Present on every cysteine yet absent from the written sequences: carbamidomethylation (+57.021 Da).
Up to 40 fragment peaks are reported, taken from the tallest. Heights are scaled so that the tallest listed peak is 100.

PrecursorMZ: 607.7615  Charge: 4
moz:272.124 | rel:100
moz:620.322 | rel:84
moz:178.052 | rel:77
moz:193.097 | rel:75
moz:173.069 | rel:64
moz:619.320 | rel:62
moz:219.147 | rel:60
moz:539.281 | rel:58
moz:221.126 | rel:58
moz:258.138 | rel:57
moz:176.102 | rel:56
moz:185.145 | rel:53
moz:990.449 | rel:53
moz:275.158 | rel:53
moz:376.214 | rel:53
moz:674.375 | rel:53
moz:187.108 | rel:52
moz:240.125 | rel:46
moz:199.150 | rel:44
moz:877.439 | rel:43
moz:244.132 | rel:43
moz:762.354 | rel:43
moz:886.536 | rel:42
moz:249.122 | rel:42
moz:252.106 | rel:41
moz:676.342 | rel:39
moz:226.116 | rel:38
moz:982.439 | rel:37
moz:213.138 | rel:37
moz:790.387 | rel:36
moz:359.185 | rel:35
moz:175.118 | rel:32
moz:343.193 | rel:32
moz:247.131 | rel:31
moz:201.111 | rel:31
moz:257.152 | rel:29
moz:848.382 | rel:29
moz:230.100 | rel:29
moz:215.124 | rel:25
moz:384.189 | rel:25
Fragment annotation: y3+ at 376.214, y4+ at 539.281, y5+ at 676.342, y5+++ at 226.116, y6+ at 790.387, b3+ at 272.124, a3+ at 244.132
Plausible peptides:
* GDVFTCSVM[+15.9949]HEALHNHYTQK with a potassium ion in place of a proton (+37.956 Da) (unlocalised) (confidence 0.40)
* other (confidence 0.60)
Neutral mass: 2427.017 Da

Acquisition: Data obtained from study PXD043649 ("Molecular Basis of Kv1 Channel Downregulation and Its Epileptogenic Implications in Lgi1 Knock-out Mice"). Sample organism: Mus musculus. Conditions of this sample: extract: anti-Kv1.2 immunoprecipitate (CHAPS-solubilised). The proteins underwent trypsin digestion. Recorded on Q Exactive.